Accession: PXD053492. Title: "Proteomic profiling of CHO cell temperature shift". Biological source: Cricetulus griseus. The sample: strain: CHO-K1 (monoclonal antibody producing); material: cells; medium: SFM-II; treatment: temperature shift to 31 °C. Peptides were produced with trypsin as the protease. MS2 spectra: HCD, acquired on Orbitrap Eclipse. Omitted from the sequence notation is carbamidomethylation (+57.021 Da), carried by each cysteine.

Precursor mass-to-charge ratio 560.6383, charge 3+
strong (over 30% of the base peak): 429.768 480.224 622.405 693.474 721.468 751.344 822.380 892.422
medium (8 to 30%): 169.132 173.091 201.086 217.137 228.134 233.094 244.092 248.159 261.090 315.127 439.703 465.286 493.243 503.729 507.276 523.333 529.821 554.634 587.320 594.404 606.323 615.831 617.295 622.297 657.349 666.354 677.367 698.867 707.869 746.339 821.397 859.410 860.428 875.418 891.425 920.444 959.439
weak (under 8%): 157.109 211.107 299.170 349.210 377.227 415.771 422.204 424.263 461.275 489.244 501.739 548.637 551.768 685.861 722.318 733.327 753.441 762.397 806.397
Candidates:
  RPGLVVVHAEDGTTTK (confidence 99%)
Elemental formula: C72H122N22O24 | Precursor error: -4.3 ppm | Intensity explained: 62% | Neutral mass: 1678.893 Da | Cleavage: one end was not made by the enzyme
Labelled peaks:
m/z 248.159: y2
m/z 349.210: y3
m/z 507.276: y5
m/z 622.297: y6
m/z 751.344: y7
m/z 822.380: y8
m/z 959.439: y9
m/z 480.224: y9^2
m/z 762.397: y15^2
m/z 424.263: b4
m/z 523.333: b5
m/z 622.405: b6
m/z 721.468: b7
m/z 429.768: b8^2
m/z 465.286: b9^2
m/z 587.320: b11^2
m/z 615.831: b12^2
m/z 666.354: b13^2
m/z 733.327: y7-H2O
m/z 657.349: b13-H2O^2
m/z 707.869: b14-H2O^2
m/z 594.404: a6
m/z 693.474: a7
m/z 554.634: parent-H2O^3
m/z 173.091: int(AE-CO)
m/z 201.086: int(AE)